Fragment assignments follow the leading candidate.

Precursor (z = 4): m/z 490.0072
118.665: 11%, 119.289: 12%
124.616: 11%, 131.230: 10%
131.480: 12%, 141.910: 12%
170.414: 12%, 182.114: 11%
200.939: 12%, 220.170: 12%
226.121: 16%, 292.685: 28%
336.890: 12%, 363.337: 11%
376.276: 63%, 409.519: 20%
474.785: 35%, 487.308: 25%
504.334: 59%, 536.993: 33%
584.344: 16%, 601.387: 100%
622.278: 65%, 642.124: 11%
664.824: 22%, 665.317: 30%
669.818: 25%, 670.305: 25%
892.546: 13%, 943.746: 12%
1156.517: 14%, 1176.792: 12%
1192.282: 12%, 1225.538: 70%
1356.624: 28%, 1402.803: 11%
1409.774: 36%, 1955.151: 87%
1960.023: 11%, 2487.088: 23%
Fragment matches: 376.276 = y1, 504.334 = y2, 601.387 = y3, 1156.517 = b10, 622.278 = b11 2+, 1356.624 = b12, 487.308 = y2-NH3, 292.685 = y3-NH3 2+, 1225.538 = b11-H2O, 669.818 = b12-H2O 2+, 670.305 = b12-NH3 2+, 226.121 = int PQ
Best hit: DSHTRTTHYGSLPQK[TMT6plex] (probable)
Modified residues: a TMT 6/10/11-plex tag on K15
Calculated monoisotopic mass: 1956.0016 Da
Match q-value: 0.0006
Organism: Mus musculus
Neutral mass: 1956.000 Da

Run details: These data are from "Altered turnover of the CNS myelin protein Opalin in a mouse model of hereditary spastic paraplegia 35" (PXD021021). Organism(s): Mus musculus. Conditions of this sample: material: brain myelin; mixed conditions: wild type and FA2H knockout at 6, 13 and 17 months. Proteolysis was carried out with trypsin. Mass spectrometer used: LTQ Orbitrap Velos. Peaks come from MaxQuant's processed lists, in which most multiply charged fragments are given as 1+.